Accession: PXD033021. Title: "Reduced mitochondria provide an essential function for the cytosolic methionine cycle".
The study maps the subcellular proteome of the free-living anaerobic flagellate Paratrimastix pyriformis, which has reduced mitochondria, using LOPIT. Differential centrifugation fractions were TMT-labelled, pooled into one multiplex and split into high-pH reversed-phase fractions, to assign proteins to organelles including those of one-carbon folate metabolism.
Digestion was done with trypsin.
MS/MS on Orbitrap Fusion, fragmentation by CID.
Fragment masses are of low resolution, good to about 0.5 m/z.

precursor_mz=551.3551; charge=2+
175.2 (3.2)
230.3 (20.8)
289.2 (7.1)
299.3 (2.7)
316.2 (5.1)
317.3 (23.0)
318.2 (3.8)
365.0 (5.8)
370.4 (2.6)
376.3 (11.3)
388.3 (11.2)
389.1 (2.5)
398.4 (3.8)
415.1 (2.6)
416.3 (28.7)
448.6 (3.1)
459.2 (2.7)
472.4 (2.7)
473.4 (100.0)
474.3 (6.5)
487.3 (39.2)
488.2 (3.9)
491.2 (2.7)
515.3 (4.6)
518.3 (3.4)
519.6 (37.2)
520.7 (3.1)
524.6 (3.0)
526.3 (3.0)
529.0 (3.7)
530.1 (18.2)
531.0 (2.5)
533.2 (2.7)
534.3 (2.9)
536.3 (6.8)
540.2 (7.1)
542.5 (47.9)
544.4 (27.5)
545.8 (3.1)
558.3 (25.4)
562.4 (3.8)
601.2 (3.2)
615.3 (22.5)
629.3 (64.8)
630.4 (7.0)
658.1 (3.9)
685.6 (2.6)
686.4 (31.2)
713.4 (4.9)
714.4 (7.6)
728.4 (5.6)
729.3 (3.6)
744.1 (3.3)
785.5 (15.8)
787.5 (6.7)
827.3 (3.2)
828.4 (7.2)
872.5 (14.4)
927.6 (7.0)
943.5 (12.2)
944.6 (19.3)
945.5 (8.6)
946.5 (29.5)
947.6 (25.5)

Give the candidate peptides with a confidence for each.
1) [TMT6plex]-SVAAAPK[TMT6plex] 0.99

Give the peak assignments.
376.3 = y1, 473.4 = y2, 544.4 = y3, 615.3 = y4, 686.4 = y5, 785.5 = y6, 317.3 = b1, 416.3 = b2, 487.3 = b3, 558.3 = b4, 629.3 = b5, 526.3 = y3-H2O, 289.2 = a1, 388.3 = a2, 542.5 = parent-H2O(2+), 474.3 = y2 13C, 488.2 = b3 13C, 630.4 = b5 13C

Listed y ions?
y1, y2, y3, y4, y5 and y6.

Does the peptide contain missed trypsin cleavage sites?
Missed sites: 0.

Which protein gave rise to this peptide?
Myb-like domain-containing protein (PAPYR_9068, A0ABQ8U989), residues 529 to 535.